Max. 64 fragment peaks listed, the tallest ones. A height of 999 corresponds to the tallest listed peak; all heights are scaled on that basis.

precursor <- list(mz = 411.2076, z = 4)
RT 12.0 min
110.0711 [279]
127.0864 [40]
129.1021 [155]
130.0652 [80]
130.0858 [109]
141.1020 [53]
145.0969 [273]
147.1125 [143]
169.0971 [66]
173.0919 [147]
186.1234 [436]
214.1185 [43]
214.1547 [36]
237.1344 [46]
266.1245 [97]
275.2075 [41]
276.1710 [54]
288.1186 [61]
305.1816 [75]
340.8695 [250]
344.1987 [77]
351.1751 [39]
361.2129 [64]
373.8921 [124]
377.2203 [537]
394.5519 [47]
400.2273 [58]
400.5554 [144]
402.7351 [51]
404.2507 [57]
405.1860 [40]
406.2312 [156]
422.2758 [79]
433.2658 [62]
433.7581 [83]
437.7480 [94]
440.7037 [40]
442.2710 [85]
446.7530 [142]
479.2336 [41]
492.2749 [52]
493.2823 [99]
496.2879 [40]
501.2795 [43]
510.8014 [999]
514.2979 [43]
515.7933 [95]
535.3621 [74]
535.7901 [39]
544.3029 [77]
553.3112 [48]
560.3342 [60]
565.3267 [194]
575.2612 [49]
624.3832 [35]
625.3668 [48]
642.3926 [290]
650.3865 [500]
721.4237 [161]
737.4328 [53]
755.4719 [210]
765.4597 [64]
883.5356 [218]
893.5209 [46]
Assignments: 110.07: immonium H | 129.10: y1-H2O | 147.11: y1 | 130.09: y1-NH3 | 305.18: y3 | 404.25: y4 | 575.26: b11-H2O++ | 440.70: b9++ | 405.19: b8++
Putative peptide: AANRDGHSAWTAVSAK
Chance of being right: 0.90
Not ruled out: none
Formula: C69H108N24O23
Theoretical neutral mass: 1640.8019 Da
Precursor mass error: -0.4 ppm
Backbone bonds with an ion: 5 of 15
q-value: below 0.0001
Source protein: Glycoside hydrolase family 31 (Amuc_1008, B2UQU9)
Position in protein: 925-940
Species: Akkermansia muciniphila
Precursor neutral mass: 1640.801 Da
Order not shown by the fragments: A1-S8, W10-A12, S14-A15
Probably mixed in: NVHQIPRLEK [z=3] - 214.12: b2 | 351.18: b3 | 479.23: b4 | 642.39: y5 | 755.47: y6 | 883.54: y7

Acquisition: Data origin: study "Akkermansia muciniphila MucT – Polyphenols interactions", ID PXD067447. Sample species: Akkermansia muciniphila ATCC BAA-835. Recorded for this sample: strain: MucT (ATCC BAA-835); material: cells; medium: basal medium; treatment: vehicle control; time: 21 h. Digestion enzyme: trypsin. MS2 spectra: HCD, acquired on Orbitrap Exploris 480.